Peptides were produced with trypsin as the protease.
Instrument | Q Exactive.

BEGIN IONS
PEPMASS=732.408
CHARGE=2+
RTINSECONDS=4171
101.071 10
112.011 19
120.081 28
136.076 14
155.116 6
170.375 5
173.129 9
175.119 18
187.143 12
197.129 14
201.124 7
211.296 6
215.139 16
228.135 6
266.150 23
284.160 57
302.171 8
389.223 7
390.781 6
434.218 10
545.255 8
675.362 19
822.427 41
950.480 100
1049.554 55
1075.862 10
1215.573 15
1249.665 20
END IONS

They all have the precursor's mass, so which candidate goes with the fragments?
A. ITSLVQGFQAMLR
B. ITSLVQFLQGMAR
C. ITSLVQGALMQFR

ITSLVQFLQGMAR, listed as B. Match counts for b and y ions: 7 for A, 9 for B and 7 for C.

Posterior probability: 0.99
Marked peaks: 175.119 y1, 434.218 y4, 675.362 y6, 822.427 y7, 950.480 y8, 1049.554 y9, 1249.665 y11, 215.139 b2, 302.171 b3, 545.255 y5-NH3, 197.129 b2-H2O, 284.160 b3-H2O, 187.143 a2, 173.129 internal SL-CO, 201.124 internal SL, 228.135 internal VQ, 101.071 imm Q, 120.081 imm F